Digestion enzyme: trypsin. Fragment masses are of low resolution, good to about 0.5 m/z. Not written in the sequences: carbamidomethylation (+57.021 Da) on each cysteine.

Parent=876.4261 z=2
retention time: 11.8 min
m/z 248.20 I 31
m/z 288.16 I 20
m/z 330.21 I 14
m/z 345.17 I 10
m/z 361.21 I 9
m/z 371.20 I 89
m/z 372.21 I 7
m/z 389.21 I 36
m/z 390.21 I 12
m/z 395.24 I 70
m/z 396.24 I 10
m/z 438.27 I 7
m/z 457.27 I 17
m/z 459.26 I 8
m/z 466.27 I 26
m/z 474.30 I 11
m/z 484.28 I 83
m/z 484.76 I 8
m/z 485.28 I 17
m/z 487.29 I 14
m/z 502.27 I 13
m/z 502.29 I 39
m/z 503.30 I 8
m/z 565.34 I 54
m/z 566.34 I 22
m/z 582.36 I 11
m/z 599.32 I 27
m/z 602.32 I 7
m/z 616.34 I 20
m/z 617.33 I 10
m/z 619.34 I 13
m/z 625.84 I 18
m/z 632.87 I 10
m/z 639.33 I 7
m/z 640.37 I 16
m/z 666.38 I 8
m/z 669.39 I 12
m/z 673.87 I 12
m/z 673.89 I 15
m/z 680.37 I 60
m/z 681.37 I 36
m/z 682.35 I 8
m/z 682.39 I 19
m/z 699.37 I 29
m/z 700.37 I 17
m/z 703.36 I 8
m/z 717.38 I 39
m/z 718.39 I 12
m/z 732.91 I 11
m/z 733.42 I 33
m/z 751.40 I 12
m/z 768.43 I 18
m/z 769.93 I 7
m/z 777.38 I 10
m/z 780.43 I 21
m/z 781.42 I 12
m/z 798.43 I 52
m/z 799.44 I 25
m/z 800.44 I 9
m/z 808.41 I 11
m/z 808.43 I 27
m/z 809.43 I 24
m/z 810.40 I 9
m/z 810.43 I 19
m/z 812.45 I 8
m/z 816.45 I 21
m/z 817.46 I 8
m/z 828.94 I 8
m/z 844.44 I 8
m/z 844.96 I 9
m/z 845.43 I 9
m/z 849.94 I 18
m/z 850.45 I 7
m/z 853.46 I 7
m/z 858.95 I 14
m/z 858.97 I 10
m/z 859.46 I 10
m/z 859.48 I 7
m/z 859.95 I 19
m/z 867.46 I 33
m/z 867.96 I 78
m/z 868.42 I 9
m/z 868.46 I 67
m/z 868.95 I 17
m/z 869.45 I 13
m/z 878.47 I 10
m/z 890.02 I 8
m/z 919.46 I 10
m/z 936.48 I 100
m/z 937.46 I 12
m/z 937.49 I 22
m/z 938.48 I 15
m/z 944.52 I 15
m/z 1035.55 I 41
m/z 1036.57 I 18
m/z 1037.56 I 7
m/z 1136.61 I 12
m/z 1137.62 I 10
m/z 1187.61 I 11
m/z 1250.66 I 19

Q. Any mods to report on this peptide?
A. Yes, it bears oxidation on M14.

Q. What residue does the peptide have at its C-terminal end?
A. Lysine (K)

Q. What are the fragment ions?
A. 248.20 (y2); 395.24 (y3); 565.34 (y5); 680.37 (y6); 808.43 (y7); 936.48 (y8); 1035.55 (y9); 1136.61 (y10); 1250.66 (y11); 625.84 (y11^2); 732.91 (y13^2); 768.43 (y14^2); 288.16 (b3); 389.21 (b4); 502.29 (b5); 616.34 (b6); 717.38 (b7); 816.45 (b8); 944.52 (b9); 1187.61 (b11); 919.46 (y8-NH3); 371.20 (b4-H2O); 484.28 (b5-H2O); 599.32 (b6-NH3); 699.37 (b7-H2O); 798.43 (b8-H2O); 361.21 (a4); 474.30 (a5); 867.46 (prec-H2O^2); 390.21 (b4 isotope); 396.24 (y3 isotope); 503.30 (b5 isotope); 566.34 (y5 isotope); 617.33 (b6 isotope); 718.39 (b7 isotope); 817.46 (b8 isotope); 937.46 (y8 isotope); 1036.57 (y9 isotope); 1137.62 (y10 isotope)

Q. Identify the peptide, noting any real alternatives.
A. ESATLNTVQQDGIM(ox)TK
How sure: 0.99
Alternative assignments: none found